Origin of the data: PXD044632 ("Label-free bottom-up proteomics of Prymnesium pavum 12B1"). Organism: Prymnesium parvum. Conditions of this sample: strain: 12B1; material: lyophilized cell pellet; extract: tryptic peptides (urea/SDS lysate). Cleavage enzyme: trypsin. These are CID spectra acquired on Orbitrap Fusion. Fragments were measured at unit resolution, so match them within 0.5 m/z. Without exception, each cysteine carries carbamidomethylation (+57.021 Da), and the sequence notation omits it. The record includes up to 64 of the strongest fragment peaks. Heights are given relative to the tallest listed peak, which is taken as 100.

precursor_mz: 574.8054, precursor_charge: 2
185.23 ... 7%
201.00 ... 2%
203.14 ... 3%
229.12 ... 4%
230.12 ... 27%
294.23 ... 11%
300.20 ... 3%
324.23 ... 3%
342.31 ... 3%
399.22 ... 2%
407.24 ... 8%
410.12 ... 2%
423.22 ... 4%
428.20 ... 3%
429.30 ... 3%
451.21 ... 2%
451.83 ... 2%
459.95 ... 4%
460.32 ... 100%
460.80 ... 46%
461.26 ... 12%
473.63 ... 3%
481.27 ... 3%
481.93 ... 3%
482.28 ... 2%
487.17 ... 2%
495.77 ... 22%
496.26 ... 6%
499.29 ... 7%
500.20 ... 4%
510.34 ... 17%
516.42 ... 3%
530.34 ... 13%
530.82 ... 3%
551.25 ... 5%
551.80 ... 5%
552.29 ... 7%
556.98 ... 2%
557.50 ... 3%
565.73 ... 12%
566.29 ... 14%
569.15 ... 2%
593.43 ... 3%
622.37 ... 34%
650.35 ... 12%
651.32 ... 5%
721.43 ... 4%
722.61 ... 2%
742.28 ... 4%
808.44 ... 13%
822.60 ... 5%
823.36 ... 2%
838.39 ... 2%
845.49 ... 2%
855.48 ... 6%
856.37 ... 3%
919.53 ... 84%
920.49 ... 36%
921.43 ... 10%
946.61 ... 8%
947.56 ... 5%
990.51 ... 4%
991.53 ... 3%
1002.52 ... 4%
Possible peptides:
- TGAPTAGWLFK (prob. 99%)
Explained intensity: 58%
Cleavages seen: 9 of 10
Protein: Uncharacterized protein (AB1Y20_023197, A0AB34JER7)
Observed mass: 1147.596 Da
Stretches of unproven order: T1-G2
Peak assignments:
294.23 y2 +FK
407.24 y3 +L
593.43 y4 +W
650.35 y5 +G
721.43 y6 +A
822.60 y7 +T
919.53 y8 +P
460.32 y8++
990.51 y9 +A
495.77 y9++
230.12 b3 +TGA
428.20 b5 +PT
499.29 b6 +A
742.28 b8 +GW
855.48 b9 +L
1002.52 b10 +F
481.27 b6-H2O
565.73 prec-H2O++
651.32 y5 13C
722.61 y6 13C
856.37 b9 13C
920.49 y8 13C
991.53 y9 13C